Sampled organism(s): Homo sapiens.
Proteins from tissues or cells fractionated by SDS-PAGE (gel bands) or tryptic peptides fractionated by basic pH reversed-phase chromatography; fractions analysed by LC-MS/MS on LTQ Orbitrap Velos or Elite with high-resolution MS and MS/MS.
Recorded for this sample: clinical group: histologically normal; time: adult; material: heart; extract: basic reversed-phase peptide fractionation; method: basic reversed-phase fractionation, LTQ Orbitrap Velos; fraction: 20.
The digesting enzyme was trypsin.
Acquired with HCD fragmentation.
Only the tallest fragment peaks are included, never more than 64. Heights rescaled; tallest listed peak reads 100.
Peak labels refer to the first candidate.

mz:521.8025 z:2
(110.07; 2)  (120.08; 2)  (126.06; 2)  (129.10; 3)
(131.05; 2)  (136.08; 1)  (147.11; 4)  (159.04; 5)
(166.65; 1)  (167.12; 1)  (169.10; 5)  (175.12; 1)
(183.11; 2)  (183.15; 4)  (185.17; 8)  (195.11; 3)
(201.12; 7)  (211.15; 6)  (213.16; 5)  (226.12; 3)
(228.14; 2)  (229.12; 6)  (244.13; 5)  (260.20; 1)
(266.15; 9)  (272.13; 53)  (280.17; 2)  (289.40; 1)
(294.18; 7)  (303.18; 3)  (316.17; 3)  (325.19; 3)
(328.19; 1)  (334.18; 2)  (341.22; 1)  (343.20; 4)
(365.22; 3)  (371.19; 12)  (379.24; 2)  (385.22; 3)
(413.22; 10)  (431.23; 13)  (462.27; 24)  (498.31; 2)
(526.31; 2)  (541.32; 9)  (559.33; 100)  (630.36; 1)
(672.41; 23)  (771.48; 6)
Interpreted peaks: {"120.08": "imm(F)", "129.10": "y1-H2O", "131.05": "a1", "147.11": "y1", "159.04": "b1", "167.12": "int. PP-CO", "169.10": "int. PA", "183.15": "int. IP-CO", "185.17": "int. LV-CO", "195.11": "int. PP", "211.15": "int. IP", "213.16": "int. LV", "244.13": "a2", "266.15": "int. PPA", "272.13": "b2", "280.17": "y5²⁺", "294.18": "y2", "316.17": "int. PAF", "343.20": "a3", "365.22": "y3", "371.19": "b3", "379.24": "int. IPPA", "413.22": "int. PPAF", "462.27": "y4", "559.33": "y5", "672.41": "y6", "771.48": "y7"}
Proposed peptide: [Carbamyl]-DLVIPPAFK
Reliability: 99%
Modifications: carbamylation on the N-terminus; Precursor error: +4.4 ppm; Taxon: Homo sapiens; Observed mass: 1041.590 Da